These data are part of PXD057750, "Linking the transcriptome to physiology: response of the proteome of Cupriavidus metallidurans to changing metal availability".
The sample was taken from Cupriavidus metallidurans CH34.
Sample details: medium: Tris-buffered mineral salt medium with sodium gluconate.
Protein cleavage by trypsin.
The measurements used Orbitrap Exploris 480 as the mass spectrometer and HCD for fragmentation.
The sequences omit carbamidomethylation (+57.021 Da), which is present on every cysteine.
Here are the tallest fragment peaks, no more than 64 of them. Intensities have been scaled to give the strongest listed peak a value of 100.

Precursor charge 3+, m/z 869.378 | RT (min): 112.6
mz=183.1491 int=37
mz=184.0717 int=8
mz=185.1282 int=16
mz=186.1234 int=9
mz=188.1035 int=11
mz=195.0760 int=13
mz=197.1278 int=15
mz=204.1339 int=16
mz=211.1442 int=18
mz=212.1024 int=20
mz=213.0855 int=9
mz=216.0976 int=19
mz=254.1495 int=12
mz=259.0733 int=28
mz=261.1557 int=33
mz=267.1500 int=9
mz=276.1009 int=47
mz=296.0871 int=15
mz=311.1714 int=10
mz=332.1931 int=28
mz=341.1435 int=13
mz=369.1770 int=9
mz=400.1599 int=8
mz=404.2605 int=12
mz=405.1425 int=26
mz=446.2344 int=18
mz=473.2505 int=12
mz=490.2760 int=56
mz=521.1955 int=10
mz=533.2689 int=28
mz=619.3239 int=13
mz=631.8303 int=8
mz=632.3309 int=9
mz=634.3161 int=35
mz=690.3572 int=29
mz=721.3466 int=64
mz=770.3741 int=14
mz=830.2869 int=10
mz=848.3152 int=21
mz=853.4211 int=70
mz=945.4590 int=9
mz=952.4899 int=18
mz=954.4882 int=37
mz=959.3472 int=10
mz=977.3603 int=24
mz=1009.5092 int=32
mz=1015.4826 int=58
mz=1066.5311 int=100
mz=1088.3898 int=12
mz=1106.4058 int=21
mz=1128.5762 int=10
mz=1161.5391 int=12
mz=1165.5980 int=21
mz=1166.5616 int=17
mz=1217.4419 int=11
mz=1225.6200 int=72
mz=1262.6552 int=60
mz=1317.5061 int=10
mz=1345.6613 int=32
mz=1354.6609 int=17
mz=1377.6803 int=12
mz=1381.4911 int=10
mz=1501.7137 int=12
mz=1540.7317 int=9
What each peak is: 204.1339 -> y(2) +GK; 261.1557 -> y(3) +G; 332.1931 -> y(4) +A; 446.2344 -> y(5) +N; 533.2689 -> y(6) +S; 634.3161 -> y(7) +T; 721.3466 -> y(8) +S; 1015.4826 -> y(10) +FF; 1128.5762 -> y(11) +I; 1225.6200 -> y(12) +P; 1354.6609 -> y(13) +E; 276.1009 -> b(2) +M[Oxidation]Q; 405.1425 -> b(3) +E; 1381.4911 -> b(11); 186.1234 -> y(2)-H2O; 212.1024 -> b(2)-CH4SO; 259.0733 -> b(2)-NH3; 341.1435 -> b(3)-CH4SO; 1317.5061 -> b(11)-CH4SO; 400.1599 -> int(FDH)
Best match: M[Oxidation]QEEGDFDHFEPIFFSTSNAGGK
Posterior probability: 0.99
Other possibilities: -
Share of listed intensity explained: 38%
Cleavages seen: 13 of 22
Protein's organism: Cupriavidus metallidurans
Precursor neutral mass: 2605.112 Da